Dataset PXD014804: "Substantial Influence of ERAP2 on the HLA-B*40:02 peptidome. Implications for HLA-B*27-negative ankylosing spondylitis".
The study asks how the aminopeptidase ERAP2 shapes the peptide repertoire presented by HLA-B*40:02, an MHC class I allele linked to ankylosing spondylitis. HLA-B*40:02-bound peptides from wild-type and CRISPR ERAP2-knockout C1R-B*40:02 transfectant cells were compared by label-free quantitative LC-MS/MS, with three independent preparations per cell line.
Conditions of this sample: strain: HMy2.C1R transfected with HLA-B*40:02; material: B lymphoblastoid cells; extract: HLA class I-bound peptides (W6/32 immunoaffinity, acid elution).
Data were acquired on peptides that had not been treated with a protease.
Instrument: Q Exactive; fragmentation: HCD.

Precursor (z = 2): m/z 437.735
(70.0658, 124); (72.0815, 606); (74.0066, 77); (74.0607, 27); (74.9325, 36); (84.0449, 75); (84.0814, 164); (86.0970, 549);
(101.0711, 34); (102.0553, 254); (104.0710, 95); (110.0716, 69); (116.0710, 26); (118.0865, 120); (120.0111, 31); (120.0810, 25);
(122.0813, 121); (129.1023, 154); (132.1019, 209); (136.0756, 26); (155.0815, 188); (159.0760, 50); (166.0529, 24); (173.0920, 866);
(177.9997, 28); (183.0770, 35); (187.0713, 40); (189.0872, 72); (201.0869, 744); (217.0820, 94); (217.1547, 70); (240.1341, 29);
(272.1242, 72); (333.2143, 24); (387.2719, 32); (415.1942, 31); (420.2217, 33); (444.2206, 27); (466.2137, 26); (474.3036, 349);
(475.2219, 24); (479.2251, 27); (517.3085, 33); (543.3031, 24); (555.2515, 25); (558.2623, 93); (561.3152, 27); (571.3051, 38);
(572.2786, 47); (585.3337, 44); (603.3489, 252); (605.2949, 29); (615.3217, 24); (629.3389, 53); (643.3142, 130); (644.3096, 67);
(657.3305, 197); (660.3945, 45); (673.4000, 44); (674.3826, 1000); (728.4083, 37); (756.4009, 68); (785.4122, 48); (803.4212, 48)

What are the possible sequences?
AEAESRVL
Confidence: almost certain, 99%

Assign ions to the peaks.
V immonium = 72.0815, E-H2O immonium = 84.0449, L/I immonium = 86.0970, E immonium = 102.0553, y1 = 132.1019, a2 = 173.0920, b2-H2O = 183.0770, internal ES-CO = 189.0872, b2 = 201.0869, internal ES = 217.0820, b3 = 272.1242, y3 = 387.2719, internal AESR = 444.2206, y4 = 474.3036, y5-H2O = 585.3337, y5 = 603.3489, y6 = 674.3826, y7-H2O = 785.4122, y7 = 803.4212

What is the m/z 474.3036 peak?
The identity of the m/z 474.3036 peak is y4: the last 4 residues (SRVL), charge 1+.